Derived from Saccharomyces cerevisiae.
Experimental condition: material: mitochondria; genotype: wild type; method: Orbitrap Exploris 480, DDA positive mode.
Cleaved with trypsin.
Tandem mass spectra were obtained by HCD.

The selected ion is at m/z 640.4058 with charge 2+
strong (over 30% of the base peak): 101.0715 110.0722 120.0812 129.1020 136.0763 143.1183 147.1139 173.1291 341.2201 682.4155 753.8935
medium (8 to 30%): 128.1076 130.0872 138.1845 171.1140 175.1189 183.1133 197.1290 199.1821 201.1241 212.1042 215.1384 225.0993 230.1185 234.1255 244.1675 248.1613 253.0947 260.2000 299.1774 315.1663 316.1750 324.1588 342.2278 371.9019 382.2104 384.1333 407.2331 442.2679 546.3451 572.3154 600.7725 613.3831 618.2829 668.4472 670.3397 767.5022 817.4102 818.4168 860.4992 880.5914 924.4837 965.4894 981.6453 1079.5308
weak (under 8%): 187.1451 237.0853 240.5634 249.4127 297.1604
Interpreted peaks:
101.0715 → imm Q
129.1020 → y1-H2O
130.0872 → y1-NH3
143.1183 → a2
147.1139 → y1
171.1140 → b2
244.1675 → y2
299.1774 → b3
341.2201 → y3
382.2104 → b4-H2O
442.2679 → y4
546.3451 → y10-H2O(2+)
668.4472 → y6
767.5022 → y7
880.5914 → y8
981.6453 → y9
Best hit: AVQTLVLLTPPK
Conf.: 0.99
Other candidates: none close
Molecular formula: C60H106N14O16
Monoisotopic mass: 1278.7911 Da
Error: +4.6 ppm
Matched intensity: 35%
Bond coverage: 9 of 11
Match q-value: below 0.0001
From protein: Lipid droplet hydrolase 1 (LDH1, P38139)
Species: Saccharomyces cerevisiae
Order taken from the database: A1-V2